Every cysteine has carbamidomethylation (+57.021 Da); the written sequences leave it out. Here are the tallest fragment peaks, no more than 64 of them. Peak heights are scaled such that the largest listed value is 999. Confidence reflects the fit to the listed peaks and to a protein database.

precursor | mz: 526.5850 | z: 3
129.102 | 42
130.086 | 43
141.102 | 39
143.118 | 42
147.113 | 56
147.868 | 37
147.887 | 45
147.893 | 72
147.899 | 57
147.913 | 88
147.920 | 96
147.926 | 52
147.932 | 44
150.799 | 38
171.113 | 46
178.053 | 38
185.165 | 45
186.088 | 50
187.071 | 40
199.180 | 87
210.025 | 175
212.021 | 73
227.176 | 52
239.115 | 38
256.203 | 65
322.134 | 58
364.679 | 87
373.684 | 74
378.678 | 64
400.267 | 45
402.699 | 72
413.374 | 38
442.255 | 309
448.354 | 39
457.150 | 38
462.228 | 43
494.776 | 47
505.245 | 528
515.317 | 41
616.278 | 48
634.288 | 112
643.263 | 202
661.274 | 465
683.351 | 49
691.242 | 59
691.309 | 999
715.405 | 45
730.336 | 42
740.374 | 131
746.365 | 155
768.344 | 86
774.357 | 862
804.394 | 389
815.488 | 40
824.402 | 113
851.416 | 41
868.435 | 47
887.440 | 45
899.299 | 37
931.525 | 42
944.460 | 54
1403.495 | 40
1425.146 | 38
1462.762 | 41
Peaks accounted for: 129.102 -> y1-H2O+; 130.086 -> y1-NH3+; 143.118 -> int. IG-CO; 147.113 -> y1+; 171.113 -> int. IG; 187.071 -> int. GE; 199.180 -> int. II-CO; 227.176 -> int. II; 322.134 -> b6-H2O++; 378.678 -> b7-H2O++; 402.699 -> y7++; 505.245 -> y4+; 616.278 -> y5-H2O+; 634.288 -> y5+; 643.263 -> b6-H2O+; 661.274 -> b6+; 691.309 -> y6+; 746.365 -> a7+; 774.357 -> b7+; 804.394 -> y7+; 887.440 -> b8+; 944.460 -> b9+
Assignment: CRGEGTIIGEPCTK 0.90
Modifications: only the fixed ones
Formula: C63H108N20O23S2
Monoisotopic mass: 1576.7338 Da
Precursor error: -0.4 ppm
Bond coverage: 6 of 13
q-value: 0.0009
Protein match: Chaperone protein DnaJ (dnaJ, A0A916KN21)
Location: 189-202
Protein's organism: Dehalococcoides mccartyi
Observed mass: 1576.733 Da
Order not shown by the fragments: C1-T6, P11-T13

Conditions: Taxon: Dehalococcoides mccartyi CBDB1. enzyme=trypsin.